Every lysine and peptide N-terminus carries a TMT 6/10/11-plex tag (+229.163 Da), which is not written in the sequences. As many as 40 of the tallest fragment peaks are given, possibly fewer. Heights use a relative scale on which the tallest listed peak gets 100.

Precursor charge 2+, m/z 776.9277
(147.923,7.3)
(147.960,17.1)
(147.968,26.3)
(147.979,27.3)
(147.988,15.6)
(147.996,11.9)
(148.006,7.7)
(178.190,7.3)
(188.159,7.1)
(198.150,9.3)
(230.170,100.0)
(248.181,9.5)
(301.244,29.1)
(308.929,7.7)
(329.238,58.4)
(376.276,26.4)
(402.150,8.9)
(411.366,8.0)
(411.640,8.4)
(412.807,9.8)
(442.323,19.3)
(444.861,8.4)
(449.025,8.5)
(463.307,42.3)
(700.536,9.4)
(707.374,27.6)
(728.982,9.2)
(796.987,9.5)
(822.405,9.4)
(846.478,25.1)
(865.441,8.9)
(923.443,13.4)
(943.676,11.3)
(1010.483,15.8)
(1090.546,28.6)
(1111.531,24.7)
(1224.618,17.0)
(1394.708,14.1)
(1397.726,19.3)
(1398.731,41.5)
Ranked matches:
* VLTSTDEDSK (0.99)
Modified residues: only the fixed ones
Explained peaks:
(147.923,7.3) ?
(147.960,17.1) ?
(147.968,26.3) ?
(147.979,27.3) ?
(147.988,15.6) ?
(147.996,11.9) ?
(148.006,7.7) ?
(178.190,7.3) ?
(188.159,7.1) ?
(198.150,9.3) ?
(230.170,100.0) intact tag
(248.181,9.5) ?
(301.244,29.1) a1
(308.929,7.7) ?
(329.238,58.4) b1
(376.276,26.4) y1
(402.150,8.9) ?
(411.366,8.0) ?
(411.640,8.4) ?
(412.807,9.8) ?
(442.323,19.3) b2
(444.861,8.4) ?
(449.025,8.5) ?
(463.307,42.3) y2
(700.536,9.4) ?
(707.374,27.6) y4
(728.982,9.2) ?
(796.987,9.5) ?
(822.405,9.4) y5
(846.478,25.1) b6
(865.441,8.9) ?
(923.443,13.4) y6
(943.676,11.3) ?
(1010.483,15.8) y7
(1090.546,28.6) b8
(1111.531,24.7) y8
(1224.618,17.0) y9
(1394.708,14.1) ?
(1397.726,19.3) ?
(1398.731,41.5) ?

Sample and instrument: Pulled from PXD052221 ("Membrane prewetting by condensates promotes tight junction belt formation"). The sample material stems from Canis lupus familiaris. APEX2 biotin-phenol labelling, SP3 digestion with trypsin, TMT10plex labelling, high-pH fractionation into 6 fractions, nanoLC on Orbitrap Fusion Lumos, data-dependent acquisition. The proteins underwent trypsin digestion. Data were collected on Orbitrap Fusion Lumos.